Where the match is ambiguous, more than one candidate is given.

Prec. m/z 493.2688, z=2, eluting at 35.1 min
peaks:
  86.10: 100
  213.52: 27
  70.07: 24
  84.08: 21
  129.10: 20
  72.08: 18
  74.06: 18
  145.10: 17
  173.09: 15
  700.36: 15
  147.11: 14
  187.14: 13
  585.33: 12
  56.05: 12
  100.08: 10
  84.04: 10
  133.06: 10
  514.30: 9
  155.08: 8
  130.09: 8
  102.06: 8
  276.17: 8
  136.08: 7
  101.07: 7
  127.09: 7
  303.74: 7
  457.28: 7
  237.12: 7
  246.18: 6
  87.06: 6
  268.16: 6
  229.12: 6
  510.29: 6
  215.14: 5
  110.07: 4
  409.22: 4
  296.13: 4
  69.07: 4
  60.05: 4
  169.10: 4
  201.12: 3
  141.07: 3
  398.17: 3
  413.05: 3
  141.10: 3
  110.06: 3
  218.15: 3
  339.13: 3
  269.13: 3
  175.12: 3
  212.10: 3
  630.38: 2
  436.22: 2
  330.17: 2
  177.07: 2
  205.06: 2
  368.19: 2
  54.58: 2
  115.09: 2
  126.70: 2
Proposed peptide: ATIDAGPNVK
Probability correct: 99%
Mods: none; Calculated monoisotopic mass: 984.5240 Da; Mass error: -1.0 ppm; Explained intensity: 65%; Bonds covered: 7 of 9; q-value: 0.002; Neutral mass: 984.523 Da; Peptide ends: one end was not made by the enzyme; Order taken from the database: A1-T2, P7-N8
Ions assigned: L/I immonium (86.10); P immonium (70.07); K-NH3 immonium (84.08); y1-H2O (129.10); V immonium (72.08); T immonium (74.06); a2 (145.10); b2 (173.09); y7 (700.36); y1 (147.11); internal-TI-CO (187.14); y6 (585.33); y5 (514.30); b2-H2O (155.08); y1-NH3 (130.09); y4 (457.28); y2 (246.18); N immonium (87.06); b3-H2O (268.16); internal-ID (229.12); internal-TI (215.14); internal-ID-CO (201.12); internal-GPN (269.13); internal-PN (212.10); internal-TID (330.17)

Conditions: The sample comes from Fructobacillus tropaeoli. Experimental condition: strain: CRL 2034; material: cell-free extract; medium: MRSf; time: 24 h growth; extract: size-exclusion chromatography selenium peak fraction, trypsin digest. enzyme=trypsin. Mass spectrometer: Q Exactive HF. Fragmentation method: HCD.